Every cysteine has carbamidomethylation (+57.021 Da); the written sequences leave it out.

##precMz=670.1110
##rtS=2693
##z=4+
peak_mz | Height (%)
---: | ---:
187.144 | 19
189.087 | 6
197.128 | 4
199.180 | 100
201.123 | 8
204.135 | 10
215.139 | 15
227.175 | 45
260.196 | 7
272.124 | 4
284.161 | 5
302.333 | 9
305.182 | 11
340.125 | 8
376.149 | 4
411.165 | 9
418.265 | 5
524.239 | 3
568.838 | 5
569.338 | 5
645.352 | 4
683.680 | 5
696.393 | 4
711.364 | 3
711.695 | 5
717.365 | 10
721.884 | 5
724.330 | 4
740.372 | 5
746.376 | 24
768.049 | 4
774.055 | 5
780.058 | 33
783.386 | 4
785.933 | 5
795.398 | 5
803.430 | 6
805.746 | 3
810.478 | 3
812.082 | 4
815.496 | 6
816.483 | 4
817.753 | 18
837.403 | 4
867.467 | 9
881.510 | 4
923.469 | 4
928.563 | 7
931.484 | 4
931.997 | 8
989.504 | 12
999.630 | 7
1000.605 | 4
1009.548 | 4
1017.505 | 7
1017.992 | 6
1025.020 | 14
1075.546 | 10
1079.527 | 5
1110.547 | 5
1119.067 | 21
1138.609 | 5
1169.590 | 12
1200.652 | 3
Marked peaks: {"204.14": "y2 +GK", "305.18": "y3 +T", "418.27": "y4 +L", "1200.65": "y10", "721.88": "y12++ +EI", "785.93": "y13++ +K", "867.47": "y14++ +Y", "932.00": "y15++ +E", "989.50": "y16++ +D", "1025.02": "y17++ +A", "683.68": "y17+++", "1075.55": "y18++ +T", "717.37": "y18+++", "1119.07": "y19++ +S", "746.38": "y19+++", "1169.59": "y20++ +T", "780.06": "y20+++", "817.75": "y21+++ +I", "227.18": "b2 +LI", "201.12": "y4-NH3++", "923.47": "y15-NH3++", "1110.55": "y19-NH3++", "199.18": "a2", "187.14": "IT-CO internal", "189.09": "TS internal", "197.13": "IT-H2O internal", "215.14": "IT internal"}
Proposed sequence: LIITSTADEYKEINHRFEVLTGK [0.70]; else LLITSTADEYKEINHRFEVLTGK [0.30]

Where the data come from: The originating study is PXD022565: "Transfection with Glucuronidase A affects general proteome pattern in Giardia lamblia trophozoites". This sample is of Giardia duodenalis assemblage B origin. Sample conditions: strain: WBC6; material: trophozoites; genotype: wild type (untransfected); medium: modified TYI-S-33. Protease for the digest: trypsin. The fragmentation method was HCD, and the measurements were made on Q Exactive HF.